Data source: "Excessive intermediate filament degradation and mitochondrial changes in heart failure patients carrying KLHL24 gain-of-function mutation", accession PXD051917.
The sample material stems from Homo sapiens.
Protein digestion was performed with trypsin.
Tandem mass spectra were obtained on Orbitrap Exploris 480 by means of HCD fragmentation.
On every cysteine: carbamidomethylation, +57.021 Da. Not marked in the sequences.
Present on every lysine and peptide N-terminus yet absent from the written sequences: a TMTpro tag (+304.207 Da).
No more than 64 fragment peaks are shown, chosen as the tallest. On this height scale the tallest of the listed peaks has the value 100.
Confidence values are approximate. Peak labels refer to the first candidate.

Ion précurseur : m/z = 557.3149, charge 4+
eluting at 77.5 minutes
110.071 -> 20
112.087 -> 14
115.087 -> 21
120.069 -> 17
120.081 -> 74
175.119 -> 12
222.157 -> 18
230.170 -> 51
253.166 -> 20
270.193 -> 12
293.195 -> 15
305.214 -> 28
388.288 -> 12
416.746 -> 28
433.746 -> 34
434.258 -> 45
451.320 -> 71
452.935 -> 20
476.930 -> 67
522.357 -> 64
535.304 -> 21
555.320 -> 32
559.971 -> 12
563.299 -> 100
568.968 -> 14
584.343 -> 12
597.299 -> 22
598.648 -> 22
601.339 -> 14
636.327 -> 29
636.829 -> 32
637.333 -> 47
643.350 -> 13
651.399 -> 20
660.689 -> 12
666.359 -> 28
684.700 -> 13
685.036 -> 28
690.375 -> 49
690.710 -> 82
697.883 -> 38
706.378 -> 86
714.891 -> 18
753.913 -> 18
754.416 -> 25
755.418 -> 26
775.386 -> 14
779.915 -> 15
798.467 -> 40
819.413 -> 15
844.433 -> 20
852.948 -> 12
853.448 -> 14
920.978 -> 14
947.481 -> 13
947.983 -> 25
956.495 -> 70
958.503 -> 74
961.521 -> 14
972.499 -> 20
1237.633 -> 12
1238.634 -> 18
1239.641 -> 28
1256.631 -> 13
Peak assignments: y1 at 451.320; y2 at 522.357; y3 at 651.399; y4 at 798.467; y9++ at 697.883; y11+++ at 555.320; b1 at 434.258; b2 at 563.299; b4++ at 416.746; b9++ at 714.891; b9+++ at 476.930; b11++ at 852.948; b11+++ at 568.968; y2-NH3++ at 253.166; b7-NH3++ at 584.343; b9-NH3++ at 706.378; b10-NH3++ at 779.915; b11-NH3++ at 844.433; a2 at 535.304; LR internal at 270.193; PVRED internal at 597.299; imm. R-NH3 at 112.087; imm. F at 120.081; tag ion at 305.214; b11++ 13C at 853.448
Candidate: EELRPVREDFEAK (99%)
Modifications: only the fixed ones
Formula: C86[13C]14H162N22[15N]4O30
Matched intensity: 47%
Bonds covered: 7 of 12
Protein match: Bridging integrator 3 (BIN3, Q9NQY0)
Position in protein: 163-175
Taxon: Homo sapiens
Precursor neutral mass: 2225.230 Da
Order not shown by the fragments: L3-R4, P5-D9